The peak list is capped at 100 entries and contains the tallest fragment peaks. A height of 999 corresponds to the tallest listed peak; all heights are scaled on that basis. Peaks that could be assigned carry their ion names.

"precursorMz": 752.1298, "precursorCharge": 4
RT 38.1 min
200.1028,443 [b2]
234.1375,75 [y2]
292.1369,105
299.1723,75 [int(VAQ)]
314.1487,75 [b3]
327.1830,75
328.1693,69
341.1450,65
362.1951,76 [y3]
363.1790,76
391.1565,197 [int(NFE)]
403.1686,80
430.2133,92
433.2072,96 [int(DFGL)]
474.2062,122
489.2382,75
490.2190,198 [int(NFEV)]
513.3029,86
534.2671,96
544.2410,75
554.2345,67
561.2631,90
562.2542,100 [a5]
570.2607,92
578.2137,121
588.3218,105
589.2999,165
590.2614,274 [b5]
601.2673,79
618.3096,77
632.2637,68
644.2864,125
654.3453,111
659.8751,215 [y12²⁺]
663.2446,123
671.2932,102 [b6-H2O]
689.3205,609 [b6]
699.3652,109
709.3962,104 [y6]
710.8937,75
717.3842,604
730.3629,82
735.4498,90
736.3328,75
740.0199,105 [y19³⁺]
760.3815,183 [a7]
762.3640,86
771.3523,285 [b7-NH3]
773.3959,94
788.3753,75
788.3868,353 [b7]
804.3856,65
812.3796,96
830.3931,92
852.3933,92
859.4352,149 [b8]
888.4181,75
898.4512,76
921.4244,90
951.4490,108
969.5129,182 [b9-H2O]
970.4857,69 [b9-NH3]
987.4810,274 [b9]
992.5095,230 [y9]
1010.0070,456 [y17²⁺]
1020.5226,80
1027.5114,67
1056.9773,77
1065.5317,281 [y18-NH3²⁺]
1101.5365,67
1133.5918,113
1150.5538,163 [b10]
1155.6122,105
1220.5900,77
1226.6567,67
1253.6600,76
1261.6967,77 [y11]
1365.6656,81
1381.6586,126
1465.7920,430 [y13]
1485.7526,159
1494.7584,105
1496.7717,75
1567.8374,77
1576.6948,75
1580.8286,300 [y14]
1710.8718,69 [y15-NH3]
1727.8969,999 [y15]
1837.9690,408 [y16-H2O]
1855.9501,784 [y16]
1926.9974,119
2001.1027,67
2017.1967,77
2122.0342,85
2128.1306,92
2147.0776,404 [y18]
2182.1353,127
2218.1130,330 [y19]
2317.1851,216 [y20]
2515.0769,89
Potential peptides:
1) AQNFEVVAQYQFDFGLRPSVAYLQSK (99%)
PTMs: none | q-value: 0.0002 | Neutral mass: 3004.490 Da

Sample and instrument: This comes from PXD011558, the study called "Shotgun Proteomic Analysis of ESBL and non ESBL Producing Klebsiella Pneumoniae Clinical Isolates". The specimen is from Klebsiella pneumoniae subsp. pneumoniae KP5-1. Protease used: trypsin. Recorded on TripleTOF 5600.